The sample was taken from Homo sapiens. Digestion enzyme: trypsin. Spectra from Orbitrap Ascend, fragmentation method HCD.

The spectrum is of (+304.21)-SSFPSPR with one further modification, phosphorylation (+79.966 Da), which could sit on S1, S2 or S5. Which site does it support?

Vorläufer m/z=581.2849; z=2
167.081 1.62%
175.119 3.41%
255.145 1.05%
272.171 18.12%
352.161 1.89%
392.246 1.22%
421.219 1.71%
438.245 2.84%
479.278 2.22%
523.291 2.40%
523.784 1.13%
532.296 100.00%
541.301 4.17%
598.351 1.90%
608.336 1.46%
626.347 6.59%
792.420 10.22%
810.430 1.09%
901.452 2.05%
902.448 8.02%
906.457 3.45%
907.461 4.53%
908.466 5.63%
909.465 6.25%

Modified at S5: (+304.21)-SSFPS(+79.97)PR. With the modification on S5 there is a fit to b2 at 479.278 and b3 at 626.347; with it on S2 there is not. The ions b1 at 392.246, b2 at 479.278 and b3 at 626.347 fit S5 and not S1.

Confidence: 0.99
Fragment ions:
175.119 → y1
272.171 → y2
392.246 → b1
479.278 → b2
626.347 → b3
255.145 → y2-NH3
438.245 → y4-H3PO4
608.336 → b3-H2O
792.420 → b5-H3PO4
598.351 → a3
532.296 → p-H3PO4^2